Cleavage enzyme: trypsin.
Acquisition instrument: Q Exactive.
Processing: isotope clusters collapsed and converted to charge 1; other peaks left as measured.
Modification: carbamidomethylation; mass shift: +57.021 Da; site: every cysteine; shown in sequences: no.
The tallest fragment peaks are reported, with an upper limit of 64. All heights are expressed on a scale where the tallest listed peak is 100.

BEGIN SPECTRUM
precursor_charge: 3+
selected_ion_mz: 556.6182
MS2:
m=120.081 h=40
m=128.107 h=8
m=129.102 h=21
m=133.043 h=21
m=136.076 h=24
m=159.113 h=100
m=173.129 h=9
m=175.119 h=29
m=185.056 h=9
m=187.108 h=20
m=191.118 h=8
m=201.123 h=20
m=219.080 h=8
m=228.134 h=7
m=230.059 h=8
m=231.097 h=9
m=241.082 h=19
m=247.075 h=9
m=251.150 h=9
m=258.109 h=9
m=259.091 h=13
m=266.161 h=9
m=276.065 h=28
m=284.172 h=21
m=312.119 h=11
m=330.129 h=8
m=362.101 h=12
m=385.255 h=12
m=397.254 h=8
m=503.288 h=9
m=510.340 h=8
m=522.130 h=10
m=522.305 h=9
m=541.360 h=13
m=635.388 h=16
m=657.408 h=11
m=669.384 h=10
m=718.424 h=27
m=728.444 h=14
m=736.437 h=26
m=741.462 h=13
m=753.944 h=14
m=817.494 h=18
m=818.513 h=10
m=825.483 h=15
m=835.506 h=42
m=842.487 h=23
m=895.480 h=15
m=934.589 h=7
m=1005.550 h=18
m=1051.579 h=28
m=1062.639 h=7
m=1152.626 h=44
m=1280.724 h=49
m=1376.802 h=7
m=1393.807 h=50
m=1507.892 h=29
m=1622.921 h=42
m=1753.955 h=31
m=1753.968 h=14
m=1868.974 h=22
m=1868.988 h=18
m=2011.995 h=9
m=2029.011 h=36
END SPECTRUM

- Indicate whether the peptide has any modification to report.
  No, nothing to report.

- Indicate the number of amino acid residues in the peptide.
  Number of residues: 14.

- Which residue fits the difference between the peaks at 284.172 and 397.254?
  They sit 113.082 apart, and that matches leucine or isoleucine (L/I) (residue mass 113.084).

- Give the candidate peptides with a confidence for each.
  * SVEEAFYNAFLLHK (prob. 99%)

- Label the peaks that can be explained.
  284.17  y2
397.25  y3
510.34  y4
657.41  y5
728.44  y6
842.49  y7
1005.55  y8
1152.63  y9
187.11  b2
129.10  y1-H2O
266.16  y2-H2O
159.11  a2
312.12  internal EEA-H2O
330.13  internal EEA
120.08  Imm-F
136.08  Imm-Y